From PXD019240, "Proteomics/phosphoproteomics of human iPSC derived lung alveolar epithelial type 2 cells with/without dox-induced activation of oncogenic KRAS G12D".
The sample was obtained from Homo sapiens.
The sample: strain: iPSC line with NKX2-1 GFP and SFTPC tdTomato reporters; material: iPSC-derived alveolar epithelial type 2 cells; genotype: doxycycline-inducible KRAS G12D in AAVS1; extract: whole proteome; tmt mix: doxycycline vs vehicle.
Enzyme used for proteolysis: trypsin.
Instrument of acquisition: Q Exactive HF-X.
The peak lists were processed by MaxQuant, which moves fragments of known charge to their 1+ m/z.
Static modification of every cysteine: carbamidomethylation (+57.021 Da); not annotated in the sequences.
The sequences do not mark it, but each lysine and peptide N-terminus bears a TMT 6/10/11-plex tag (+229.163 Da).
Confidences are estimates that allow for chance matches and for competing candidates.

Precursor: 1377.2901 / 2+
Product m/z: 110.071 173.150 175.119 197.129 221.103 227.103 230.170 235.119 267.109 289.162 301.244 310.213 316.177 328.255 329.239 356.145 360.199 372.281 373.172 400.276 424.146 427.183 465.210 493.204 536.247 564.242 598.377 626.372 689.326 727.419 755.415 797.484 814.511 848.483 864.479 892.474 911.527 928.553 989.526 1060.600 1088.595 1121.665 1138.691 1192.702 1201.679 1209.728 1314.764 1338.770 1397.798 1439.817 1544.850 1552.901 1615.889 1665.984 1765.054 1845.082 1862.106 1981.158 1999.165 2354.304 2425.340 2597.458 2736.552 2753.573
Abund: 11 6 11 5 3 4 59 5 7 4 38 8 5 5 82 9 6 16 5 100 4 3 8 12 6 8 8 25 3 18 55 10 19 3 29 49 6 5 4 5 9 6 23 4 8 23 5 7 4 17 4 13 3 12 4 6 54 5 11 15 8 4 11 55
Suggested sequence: VAPEEHPVLLTEAPLNPKANR
Certainty: 0.99
Alternative assignments: n/a
PTMs: only the fixed ones; Formula: C118[13C]8H207N31[15N]2O35; Error: +0.5 ppm; Backbone bonds with an ion: 17 of 20; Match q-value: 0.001; Measured neutral mass: 2752.566 Da
Ions assigned: 110.071: imm(H) | 175.119: y_1+ | 197.129: internal-PV | 227.103: internal-PE | 230.170: tag ion | 235.119: internal-HP | 267.109: internal-EH | 289.162: y_2+ | 301.244: a_1+ | 310.213: internal-PVL | 329.239: b_1+ | 356.145: internal-PEE | 360.199: y_3+ | 372.281: a_2+ | 400.276: b_2+ | 427.183: internal-APEE | 493.204: internal-PEEH | 598.377: a_4+ | 626.372: b_4+ | 689.326: internal-PEEHPV | 727.419: a_5+ | 755.415: b_5+ | 797.484: y_5-NH3+ | 814.511: y_5+ | 864.479: a_6+ | 892.474: b_6+ | 911.527: y_6-NH3+ | 928.553: y_6+ | 989.526: b_7+ | 1060.600: a_8+ | 1088.595: b_8+ | 1121.665: y_8-NH3+ | 1138.691: y_8+ | 1192.702: y_9-NH3+ | 1201.679: b_9+ | 1209.728: y_9+ | 1314.764: b_10+ | 1338.770: y_10+ | 1397.798: b_11-H2O+ | 1439.817: y_11+ | 1544.850: b_12+ | 1552.901: y_12+ | 1615.889: b_13+ | 1665.984: y_13+ | 1765.054: y_14+ | 1845.082: y_15-NH3+ | 1862.106: y_15+ | 1981.158: y_16-H2O+ | 1999.165: y_16+ | 2354.304: y_19+ | 2425.340: y_20+ | 2753.573: precursor+